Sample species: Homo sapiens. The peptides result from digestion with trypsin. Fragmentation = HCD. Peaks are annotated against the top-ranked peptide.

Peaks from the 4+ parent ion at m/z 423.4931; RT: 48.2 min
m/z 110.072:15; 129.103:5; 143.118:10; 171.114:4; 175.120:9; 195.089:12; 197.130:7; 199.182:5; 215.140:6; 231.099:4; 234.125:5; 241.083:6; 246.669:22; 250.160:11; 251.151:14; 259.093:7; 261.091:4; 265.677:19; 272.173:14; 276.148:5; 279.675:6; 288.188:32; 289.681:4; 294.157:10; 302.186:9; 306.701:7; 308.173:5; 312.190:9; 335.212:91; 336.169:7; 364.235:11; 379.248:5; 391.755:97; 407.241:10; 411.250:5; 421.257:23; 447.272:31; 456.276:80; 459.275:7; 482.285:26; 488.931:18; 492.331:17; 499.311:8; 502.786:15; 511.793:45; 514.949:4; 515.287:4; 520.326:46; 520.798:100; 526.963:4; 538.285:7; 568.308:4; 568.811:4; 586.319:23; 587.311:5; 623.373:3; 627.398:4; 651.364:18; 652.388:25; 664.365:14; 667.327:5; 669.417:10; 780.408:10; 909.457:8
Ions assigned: 175.120 [y1]; 272.173 [y2]; 499.311 [y4]; 250.160 [y4 2+]; 306.701 [y5 2+]; 669.417 [y6]; 335.212 [y6 2+]; 391.755 [y7 2+]; 456.276 [y8 2+]; 520.798 [y9 2+]; 586.319 [y10 2+]; 664.365 [y12 2+]; 488.931 [y13 3+]; 364.235 [b3]; 421.257 [b4]; 520.326 [b5]; 651.364 [b6]; 780.408 [b7]; 909.457 [b8]; 411.250 [y3-NH3]; 482.285 [y4-NH3]; 652.388 [y6-NH3]; 511.793 [y9-H2O 2+]; 199.182 [a2]; 492.331 [a5]; 623.373 [a6]; 143.118 [int LG-CO]; 171.114 [int LG]; 195.089 [int HG]; 231.099 [int EQ(deam)-CO]; 241.083 [int EQ(deam)-H2O]; 251.151 [int LH]; 259.093 [int EQ(deam)]; 261.091 [int ME]; 294.157 [int HGV]; 308.173 [int LHG]; 407.241 [int LHGV]; 110.072 [Imm-H]
Ranking:
1) LLHGVMEQ(deam)LGIARPR [secure, 99%]
Elemental formula: C74H127N23O20S; Intensity explained: 78%; Source protein: Neuroendocrine protein 7B2 (SCG5, P05408); Order not shown by the fragments: A12-R13